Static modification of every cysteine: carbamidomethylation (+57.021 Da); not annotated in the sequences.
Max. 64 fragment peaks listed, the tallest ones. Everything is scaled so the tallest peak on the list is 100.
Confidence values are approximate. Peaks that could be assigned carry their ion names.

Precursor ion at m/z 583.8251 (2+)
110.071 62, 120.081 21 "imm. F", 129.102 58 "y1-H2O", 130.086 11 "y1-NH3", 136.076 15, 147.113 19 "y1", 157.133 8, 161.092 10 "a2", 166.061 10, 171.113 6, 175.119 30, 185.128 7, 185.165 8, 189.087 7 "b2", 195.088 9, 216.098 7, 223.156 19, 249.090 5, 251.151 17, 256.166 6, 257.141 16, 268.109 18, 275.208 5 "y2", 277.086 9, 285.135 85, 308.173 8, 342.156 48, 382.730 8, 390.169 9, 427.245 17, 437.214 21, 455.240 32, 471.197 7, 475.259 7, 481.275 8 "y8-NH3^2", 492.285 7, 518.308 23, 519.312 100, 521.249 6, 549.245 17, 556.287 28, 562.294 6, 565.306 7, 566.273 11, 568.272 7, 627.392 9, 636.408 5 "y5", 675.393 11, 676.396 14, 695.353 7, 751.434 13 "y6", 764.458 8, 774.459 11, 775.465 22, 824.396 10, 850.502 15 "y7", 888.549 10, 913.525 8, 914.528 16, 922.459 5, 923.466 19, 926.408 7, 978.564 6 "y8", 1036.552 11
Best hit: TSQVDFTLKK
P(correct): 0.90
Other candidates: none found
Modified residues: none
Precursor mass error: +1.2 ppm
Share of listed intensity explained: 17%
Cleavages seen: 6 of 9
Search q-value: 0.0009
Observed mass: 1165.636 Da
Order not fixed by the main ion series: T1-S2, F6-L8

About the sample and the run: Enzymatic digestion was performed using trypsin. Instrument: Orbitrap Exploris 480 (fragmentation by HCD).